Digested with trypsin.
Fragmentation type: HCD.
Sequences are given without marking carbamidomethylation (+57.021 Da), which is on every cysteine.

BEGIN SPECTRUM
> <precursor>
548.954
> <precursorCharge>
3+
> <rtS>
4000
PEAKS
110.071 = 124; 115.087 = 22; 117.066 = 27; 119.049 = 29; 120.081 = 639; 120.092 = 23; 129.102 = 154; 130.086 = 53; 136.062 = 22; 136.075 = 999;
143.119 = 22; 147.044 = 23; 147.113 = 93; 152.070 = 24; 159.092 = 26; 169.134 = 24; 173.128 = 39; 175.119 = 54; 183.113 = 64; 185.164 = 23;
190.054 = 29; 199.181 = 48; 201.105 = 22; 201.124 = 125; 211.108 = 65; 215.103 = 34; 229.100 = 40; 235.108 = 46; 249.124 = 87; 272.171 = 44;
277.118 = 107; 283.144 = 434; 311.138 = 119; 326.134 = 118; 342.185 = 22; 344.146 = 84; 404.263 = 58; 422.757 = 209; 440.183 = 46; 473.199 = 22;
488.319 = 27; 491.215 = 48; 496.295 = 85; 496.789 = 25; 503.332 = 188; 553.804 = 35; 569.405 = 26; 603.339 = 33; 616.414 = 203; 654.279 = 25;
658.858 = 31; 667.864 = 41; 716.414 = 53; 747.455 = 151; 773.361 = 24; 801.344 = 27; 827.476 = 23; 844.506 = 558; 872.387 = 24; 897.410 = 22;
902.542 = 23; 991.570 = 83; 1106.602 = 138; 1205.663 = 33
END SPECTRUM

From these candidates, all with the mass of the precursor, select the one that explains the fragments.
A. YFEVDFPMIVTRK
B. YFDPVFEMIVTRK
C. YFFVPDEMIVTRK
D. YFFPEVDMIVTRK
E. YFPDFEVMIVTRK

Candidate A. Match counts for b and y ions: 18 for A, 7 for B, 7 for C, 7 for D and 7 for E.

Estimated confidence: firm, 99%
Explained peaks:
mz,ion
120.081,imm(F)
129.102,y1-H2O
130.086,y1-NH3
136.075,imm(Y)
147.113,y1
173.128,int VT-CO
183.113,int VT-H2O
201.105,int PM-CO
201.124,int VT
215.103,int VD
229.100,int PM
249.124,int FE-CO
277.118,int FE
283.144,a2
311.138,b2
326.134,int EVD-H2O
342.185,int PMI
344.146,int EVD
404.263,y3
422.757,y7++
440.183,b3
491.215,int FEVD
496.295,y8++
503.332,y4
553.804,y9++
603.339,y10++
616.414,y5
654.279,b5
658.858,y11-H2O++
667.864,y11++
747.455,y6
801.344,b6
827.476,y7-NH3
844.506,y7
991.570,y8
1106.602,y9
1205.663,y10